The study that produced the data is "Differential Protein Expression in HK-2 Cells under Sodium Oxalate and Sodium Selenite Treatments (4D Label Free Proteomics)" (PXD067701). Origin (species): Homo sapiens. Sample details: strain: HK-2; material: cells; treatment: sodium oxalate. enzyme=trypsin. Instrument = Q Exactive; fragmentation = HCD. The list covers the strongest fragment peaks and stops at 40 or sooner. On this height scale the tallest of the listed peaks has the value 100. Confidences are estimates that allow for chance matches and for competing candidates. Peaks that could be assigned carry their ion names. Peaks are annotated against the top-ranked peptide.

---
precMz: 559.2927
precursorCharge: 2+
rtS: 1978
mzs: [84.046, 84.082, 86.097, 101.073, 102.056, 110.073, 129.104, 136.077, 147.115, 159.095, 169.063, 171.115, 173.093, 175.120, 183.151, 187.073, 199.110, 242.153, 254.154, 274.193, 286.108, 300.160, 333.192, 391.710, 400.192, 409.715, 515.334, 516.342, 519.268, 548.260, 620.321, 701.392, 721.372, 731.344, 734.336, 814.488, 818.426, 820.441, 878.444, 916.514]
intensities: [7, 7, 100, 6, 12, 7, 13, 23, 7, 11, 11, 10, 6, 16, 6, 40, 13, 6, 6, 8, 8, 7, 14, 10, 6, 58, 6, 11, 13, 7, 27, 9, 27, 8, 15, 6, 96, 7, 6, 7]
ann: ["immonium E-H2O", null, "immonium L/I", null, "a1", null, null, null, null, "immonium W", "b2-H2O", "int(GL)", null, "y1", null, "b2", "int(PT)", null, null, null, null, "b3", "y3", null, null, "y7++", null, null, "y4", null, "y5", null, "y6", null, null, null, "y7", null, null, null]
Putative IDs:
1. EGLPTTWGTR (confidence 99%)
Chemical formula: C49H76N14O16
Theoretical neutral mass: 1116.5564 Da
Precursor mass error: +12.9 ppm
Explained intensity: 70%
Cleavages seen: 7 of 9
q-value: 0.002
Protein: Multifunctional procollagen lysine hydroxylase and glycosyltransferase LH3 (PLOD3, O60568)
Protein positions: 720-729
Organism: Homo sapiens
Observed mass: 1116.571 Da
Peptide ends: one end was not made by the enzyme
Order not shown by the fragments: E1-G2, G8-T9